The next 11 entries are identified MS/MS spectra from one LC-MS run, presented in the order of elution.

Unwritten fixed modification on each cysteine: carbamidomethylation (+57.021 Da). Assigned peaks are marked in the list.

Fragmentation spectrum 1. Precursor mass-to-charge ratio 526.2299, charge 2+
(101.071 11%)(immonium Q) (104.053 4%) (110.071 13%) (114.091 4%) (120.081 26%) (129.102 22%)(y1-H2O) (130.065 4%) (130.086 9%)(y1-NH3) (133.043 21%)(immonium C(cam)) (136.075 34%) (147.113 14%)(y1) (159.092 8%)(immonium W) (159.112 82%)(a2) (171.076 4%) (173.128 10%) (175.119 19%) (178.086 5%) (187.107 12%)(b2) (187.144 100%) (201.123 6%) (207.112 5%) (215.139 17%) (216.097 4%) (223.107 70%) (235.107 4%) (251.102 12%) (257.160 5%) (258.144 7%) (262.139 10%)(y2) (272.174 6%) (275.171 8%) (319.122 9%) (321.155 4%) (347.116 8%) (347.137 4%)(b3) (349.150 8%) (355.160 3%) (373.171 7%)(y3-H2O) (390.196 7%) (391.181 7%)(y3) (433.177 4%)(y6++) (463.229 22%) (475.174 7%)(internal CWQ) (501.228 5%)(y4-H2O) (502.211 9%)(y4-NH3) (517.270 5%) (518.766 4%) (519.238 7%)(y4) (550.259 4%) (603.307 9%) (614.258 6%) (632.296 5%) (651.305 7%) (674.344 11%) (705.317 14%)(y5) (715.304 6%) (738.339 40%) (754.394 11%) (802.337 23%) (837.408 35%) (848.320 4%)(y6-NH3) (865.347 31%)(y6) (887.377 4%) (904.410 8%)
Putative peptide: SVCWQEDK (prob. 99%)

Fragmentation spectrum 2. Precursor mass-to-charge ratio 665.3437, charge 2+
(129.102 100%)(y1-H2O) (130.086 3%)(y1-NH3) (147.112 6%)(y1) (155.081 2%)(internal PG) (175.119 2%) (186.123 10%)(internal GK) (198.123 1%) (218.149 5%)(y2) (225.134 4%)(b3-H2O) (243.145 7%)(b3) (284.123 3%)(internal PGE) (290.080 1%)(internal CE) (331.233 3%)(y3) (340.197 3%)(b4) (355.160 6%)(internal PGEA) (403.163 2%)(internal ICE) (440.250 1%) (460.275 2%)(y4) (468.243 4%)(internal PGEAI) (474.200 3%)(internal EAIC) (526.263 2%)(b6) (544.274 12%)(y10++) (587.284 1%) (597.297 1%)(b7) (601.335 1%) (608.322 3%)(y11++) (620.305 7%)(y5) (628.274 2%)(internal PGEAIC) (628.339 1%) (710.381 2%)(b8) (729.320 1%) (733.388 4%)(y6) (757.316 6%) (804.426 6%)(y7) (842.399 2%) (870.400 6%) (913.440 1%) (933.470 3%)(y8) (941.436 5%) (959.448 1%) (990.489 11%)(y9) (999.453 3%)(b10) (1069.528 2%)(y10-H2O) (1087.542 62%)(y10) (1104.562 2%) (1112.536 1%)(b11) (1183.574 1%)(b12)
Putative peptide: GGKPGEAICELAK (prob. 99%)

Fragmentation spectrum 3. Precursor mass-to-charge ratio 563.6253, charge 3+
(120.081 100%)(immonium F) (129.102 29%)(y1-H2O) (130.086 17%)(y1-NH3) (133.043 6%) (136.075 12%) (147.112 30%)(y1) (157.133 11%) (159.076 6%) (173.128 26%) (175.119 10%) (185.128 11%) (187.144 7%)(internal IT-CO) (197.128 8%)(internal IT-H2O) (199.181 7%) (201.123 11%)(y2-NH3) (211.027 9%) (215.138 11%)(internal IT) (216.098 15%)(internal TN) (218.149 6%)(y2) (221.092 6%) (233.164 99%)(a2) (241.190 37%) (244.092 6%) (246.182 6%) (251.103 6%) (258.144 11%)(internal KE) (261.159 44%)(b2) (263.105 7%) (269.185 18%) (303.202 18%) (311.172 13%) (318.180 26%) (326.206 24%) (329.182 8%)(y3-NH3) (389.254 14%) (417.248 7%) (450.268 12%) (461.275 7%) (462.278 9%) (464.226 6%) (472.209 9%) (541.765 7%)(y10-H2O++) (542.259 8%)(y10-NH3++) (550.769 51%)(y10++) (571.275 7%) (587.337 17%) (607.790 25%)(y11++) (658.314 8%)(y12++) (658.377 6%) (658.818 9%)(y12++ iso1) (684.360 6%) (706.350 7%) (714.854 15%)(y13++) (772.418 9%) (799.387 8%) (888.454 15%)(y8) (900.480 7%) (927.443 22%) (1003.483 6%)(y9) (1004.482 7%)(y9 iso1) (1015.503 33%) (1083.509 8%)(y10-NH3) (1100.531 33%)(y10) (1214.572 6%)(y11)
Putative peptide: FIITNPDGNNKEQAK (prob. 99%)

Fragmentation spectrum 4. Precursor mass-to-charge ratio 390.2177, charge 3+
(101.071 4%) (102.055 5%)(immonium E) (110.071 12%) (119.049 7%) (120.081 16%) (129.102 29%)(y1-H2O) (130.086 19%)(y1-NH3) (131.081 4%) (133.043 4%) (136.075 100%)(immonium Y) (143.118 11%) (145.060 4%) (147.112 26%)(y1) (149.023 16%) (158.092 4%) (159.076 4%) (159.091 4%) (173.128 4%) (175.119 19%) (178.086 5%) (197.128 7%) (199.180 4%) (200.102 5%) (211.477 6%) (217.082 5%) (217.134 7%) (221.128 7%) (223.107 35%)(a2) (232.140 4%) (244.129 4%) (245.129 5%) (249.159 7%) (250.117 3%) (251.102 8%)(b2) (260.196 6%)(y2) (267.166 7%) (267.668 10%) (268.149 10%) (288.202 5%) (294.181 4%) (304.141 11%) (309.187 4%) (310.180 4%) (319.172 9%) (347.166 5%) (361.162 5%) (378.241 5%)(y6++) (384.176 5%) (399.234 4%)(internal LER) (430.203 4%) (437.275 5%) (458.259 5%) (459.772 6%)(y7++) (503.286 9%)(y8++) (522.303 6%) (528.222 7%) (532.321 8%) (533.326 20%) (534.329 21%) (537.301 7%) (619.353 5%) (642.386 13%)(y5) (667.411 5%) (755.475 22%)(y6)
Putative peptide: YSYLERPIK (prob. 99%)

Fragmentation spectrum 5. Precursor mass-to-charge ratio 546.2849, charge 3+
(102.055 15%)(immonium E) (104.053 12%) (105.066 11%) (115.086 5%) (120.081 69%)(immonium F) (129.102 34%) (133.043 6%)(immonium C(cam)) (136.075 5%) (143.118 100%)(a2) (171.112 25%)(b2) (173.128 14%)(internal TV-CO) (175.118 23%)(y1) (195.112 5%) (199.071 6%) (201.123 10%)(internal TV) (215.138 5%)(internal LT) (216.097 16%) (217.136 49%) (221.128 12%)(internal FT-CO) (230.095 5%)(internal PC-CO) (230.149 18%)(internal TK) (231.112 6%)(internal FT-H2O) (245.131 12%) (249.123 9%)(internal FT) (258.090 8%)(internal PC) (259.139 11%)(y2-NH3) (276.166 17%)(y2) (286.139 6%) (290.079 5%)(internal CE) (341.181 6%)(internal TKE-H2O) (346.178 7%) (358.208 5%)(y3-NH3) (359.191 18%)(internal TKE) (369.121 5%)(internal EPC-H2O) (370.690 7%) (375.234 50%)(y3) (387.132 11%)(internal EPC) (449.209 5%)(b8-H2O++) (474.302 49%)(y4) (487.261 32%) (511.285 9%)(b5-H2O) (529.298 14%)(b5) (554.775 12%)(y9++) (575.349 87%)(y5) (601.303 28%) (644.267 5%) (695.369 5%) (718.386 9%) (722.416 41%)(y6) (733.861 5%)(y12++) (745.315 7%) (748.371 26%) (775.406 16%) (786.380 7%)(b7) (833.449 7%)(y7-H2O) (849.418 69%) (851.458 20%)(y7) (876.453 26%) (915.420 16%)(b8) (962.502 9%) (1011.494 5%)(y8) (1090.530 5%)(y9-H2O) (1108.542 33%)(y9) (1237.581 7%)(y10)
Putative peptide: GLTKEPCEFTVVTR (prob. 99%)

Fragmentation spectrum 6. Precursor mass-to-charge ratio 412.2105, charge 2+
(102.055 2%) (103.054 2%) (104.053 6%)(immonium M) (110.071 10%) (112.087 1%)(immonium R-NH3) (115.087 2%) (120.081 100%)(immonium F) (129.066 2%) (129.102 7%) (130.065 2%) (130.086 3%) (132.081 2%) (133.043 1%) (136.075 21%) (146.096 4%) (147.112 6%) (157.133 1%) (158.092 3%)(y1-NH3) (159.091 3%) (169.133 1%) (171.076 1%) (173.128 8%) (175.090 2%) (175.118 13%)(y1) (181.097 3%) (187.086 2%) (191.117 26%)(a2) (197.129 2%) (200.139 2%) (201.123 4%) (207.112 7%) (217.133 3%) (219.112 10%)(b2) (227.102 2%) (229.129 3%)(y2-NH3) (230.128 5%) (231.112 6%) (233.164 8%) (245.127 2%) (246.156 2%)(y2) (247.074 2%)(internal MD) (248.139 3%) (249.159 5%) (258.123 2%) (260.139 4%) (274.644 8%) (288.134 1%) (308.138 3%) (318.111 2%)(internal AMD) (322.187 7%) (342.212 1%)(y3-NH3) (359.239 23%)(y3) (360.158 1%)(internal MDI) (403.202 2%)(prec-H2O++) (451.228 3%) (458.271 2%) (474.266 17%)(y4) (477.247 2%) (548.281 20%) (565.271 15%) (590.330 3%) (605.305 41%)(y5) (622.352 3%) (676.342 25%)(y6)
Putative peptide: FAMDIAR (prob. 99%)

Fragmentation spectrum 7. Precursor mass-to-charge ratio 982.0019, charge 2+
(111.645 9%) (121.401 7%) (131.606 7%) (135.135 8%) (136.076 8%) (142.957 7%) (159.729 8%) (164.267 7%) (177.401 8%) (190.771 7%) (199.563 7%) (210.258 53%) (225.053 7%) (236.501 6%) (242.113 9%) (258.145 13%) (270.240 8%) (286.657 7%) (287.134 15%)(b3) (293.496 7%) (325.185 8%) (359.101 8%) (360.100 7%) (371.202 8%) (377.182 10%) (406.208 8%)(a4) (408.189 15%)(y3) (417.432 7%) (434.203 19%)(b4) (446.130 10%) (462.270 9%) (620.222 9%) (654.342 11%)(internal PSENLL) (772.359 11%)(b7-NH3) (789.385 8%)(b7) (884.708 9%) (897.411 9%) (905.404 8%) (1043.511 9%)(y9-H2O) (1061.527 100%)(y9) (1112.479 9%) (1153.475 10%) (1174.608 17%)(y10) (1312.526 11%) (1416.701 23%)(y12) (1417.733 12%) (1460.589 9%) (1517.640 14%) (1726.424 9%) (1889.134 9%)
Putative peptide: TGQFINQIPSENLLTCK (prob. 90%)

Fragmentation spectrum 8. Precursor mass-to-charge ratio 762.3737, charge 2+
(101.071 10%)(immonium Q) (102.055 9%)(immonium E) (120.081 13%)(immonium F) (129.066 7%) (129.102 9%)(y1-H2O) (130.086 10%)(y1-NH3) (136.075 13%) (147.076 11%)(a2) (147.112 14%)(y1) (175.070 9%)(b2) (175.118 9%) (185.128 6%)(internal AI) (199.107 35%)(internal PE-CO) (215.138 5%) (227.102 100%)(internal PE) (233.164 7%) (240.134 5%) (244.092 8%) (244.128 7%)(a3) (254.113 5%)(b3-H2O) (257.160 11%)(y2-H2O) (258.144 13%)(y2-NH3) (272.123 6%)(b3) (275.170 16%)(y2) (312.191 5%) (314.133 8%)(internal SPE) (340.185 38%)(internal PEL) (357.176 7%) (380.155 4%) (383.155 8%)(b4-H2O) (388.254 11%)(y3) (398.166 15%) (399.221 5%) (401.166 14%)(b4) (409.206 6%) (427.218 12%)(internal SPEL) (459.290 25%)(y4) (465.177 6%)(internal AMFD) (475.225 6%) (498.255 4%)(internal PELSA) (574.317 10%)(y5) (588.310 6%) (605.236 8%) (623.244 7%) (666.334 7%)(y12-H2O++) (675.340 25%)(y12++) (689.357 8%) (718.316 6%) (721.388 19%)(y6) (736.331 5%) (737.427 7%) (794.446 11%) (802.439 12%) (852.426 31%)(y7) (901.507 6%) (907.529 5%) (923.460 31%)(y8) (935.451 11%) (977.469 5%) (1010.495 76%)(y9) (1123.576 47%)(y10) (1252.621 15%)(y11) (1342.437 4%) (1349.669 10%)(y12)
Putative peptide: SSPELSAMFDAIQK (prob. 99%)

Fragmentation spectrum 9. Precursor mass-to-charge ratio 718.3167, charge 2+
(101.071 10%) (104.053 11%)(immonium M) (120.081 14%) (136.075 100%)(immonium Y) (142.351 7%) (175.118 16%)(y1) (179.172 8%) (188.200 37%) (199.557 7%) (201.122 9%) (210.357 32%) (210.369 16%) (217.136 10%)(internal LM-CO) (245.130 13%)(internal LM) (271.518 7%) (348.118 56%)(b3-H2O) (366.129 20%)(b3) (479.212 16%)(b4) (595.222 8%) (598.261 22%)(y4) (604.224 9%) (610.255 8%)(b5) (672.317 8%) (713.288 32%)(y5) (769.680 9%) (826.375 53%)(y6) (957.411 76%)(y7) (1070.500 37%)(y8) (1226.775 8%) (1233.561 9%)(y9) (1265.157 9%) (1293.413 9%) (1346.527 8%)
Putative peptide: DSYLMLDEYMR (prob. 99%)

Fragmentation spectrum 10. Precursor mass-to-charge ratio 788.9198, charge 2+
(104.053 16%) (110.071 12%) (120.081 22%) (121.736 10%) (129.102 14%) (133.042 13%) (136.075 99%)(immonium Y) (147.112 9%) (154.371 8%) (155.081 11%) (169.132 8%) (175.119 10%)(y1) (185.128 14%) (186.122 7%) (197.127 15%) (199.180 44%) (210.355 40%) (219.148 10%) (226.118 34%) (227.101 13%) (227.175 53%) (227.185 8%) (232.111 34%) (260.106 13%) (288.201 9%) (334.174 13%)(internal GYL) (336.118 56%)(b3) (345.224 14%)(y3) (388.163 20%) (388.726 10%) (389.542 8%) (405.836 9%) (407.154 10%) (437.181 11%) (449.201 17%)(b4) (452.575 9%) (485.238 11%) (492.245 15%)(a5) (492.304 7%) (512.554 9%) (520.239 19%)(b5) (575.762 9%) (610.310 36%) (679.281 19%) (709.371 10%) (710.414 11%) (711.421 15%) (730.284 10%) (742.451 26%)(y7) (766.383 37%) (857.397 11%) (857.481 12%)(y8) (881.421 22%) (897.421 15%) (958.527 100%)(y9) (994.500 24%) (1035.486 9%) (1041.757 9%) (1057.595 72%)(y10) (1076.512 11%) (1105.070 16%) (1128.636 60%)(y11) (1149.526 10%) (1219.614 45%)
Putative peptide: DGYLAVTDANLVLGR (prob. 99%)

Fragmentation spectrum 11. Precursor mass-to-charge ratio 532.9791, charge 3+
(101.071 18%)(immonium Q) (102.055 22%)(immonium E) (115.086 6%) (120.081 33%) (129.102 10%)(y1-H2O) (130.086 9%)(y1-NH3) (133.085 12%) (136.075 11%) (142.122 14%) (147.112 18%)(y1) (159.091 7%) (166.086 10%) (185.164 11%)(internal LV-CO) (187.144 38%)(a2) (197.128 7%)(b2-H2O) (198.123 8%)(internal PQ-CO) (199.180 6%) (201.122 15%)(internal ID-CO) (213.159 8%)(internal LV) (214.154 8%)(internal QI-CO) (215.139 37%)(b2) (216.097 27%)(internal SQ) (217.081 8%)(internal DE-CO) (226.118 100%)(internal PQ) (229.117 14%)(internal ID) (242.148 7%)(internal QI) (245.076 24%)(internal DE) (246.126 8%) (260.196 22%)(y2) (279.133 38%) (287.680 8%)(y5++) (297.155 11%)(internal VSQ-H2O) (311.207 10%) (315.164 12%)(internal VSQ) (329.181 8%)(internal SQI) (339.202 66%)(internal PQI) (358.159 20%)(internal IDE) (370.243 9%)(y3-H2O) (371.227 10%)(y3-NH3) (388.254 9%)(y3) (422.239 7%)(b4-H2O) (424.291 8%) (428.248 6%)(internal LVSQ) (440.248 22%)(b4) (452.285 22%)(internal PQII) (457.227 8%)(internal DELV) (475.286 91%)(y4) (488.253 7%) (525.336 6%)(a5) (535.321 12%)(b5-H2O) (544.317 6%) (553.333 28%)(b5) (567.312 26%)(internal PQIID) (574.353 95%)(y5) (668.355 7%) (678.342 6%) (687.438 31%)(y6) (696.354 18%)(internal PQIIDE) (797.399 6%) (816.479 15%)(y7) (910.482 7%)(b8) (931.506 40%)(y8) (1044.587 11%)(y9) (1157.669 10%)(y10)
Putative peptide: ITPQIIDELVSQIK (prob. 99%)

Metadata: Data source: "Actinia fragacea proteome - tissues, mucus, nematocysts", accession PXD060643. The sample was obtained from Actinia fragacea. Experimental condition: material: nematocysts; extract: SDT buffer protein extract, trypsin digest. Proteins were cut into peptides with trypsin. Mass spectrometer: Q Exactive HF.